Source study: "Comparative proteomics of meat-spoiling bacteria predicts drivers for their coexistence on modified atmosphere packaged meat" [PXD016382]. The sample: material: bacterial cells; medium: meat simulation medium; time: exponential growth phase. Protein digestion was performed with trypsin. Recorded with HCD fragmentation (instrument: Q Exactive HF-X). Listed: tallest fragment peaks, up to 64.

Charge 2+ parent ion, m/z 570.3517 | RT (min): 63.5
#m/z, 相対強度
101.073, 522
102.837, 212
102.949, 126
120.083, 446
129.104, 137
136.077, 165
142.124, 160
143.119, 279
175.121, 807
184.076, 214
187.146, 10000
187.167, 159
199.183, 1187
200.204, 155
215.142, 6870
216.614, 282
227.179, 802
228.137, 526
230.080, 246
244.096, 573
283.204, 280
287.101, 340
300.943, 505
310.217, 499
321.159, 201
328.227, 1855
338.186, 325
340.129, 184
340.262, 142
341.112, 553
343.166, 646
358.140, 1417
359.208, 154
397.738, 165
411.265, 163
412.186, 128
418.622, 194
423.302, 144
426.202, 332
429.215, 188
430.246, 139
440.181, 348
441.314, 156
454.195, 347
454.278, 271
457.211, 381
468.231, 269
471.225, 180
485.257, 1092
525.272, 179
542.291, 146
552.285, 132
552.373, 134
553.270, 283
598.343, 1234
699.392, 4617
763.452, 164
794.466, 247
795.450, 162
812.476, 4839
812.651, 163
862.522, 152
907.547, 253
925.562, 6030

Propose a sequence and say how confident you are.
TLLLTLFYR
Conf.: almost certain, 99%
Other possibilities: none close

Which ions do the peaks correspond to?
187.15 -> a2, 215.14 -> b2, 925.56 -> y7, 812.48 -> y6, 699.39 -> y5, 328.23 -> b3, 598.34 -> y4, 199.18 -> int LL-CO, 485.26 -> y3, 175.12 -> y1, 227.18 -> int LL, 310.22 -> b3-H2O, 120.08 -> immonium F, 338.19 -> y2, 454.28 -> y7-H2O++, 468.23 -> y3-NH3, 907.55 -> y7-H2O, 794.47 -> y6-H2O, 321.16 -> y2-NH3, 136.08 -> immonium Y, 397.74 -> y6-H2O++, 795.45 -> y6-NH3, 441.31 -> b4, 423.30 -> b4-H2O, 340.26 -> int LLL

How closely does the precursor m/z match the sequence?
The error is +12.1 ppm relative to the theoretical m/z of 570.3448.

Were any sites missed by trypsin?
No.

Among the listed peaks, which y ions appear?
y1, y2, y3, y4, y5, y6 and y7.

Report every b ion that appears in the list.
b2, b3 and b4.